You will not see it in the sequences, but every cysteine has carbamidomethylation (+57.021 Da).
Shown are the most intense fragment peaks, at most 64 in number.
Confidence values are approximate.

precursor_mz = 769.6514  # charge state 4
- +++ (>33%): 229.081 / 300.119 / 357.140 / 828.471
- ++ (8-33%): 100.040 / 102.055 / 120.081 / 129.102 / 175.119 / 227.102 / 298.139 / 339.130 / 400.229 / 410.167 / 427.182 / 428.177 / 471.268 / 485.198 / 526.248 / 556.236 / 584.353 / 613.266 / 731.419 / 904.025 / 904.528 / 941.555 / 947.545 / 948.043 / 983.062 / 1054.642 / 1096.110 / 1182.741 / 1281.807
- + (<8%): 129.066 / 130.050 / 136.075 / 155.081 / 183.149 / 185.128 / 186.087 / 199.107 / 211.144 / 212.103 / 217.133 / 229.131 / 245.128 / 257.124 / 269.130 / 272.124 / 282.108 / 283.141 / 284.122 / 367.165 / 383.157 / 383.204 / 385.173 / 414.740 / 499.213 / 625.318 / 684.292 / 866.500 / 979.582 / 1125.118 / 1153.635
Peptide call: [+42.0106]-GEAGAGAGASGGPEASPEAEVVKLLPFLAPGAR
ID confidence: very strong
Other candidates: -
Formula: C135H215N37O45
Theoretical neutral mass: 3074.5673 Da
Precursor error: +3.0 ppm
Matched intensity: 89%
From protein: Protein HGH1 homolog (HGH1, Q9BTY7)
Residues: 2-34
Observed mass: 3074.576 Da
Interpreted peaks: b1 (100.040), immonium E (102.055), immonium F (120.081), internal AG (129.066), internal GP (155.081), y1 (175.119), internal LP-CO (183.149), internal LA (185.128), internal GAG (186.087), internal PE-CO (199.107), internal LP (211.144), internal GGP (212.103), internal PF-CO (217.133), internal PE (227.102), b2 (229.081), y2-NH3 (229.131), internal PF (245.128), internal AGAG (257.124), a3 (272.124), b3-H2O (282.108), internal GPE (284.122), internal PEA (298.139), b3 (300.119), b4-H2O (339.130), b4 (357.140), y4-NH3 (383.204), internal PEAS (385.173), y4 (400.229), b5-H2O (410.167), y8++ (414.740), internal PEAE (427.182), b5 (428.177), y5 (471.268), b6 (485.198), internal PEAEV (526.248), b7 (556.236), y6 (584.353), internal PEAEVV (625.318), b9 (684.292), y7 (731.419), y8 (828.471), y17++ (904.025), y17++ isotope (904.528), y9 (941.555), y18++ (947.545), y18++ isotope (948.043), y19++ (983.062), y10 (1054.642), y21++ (1096.110), y11 (1182.741), y12 (1281.807)

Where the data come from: Taxon: Homo sapiens. Sample conditions: material: breast tumour tissue (FFPE) spiked with super-SILAC mix. The protein sample was treated with trypsin for digestion. Fragmentation was done with HCD.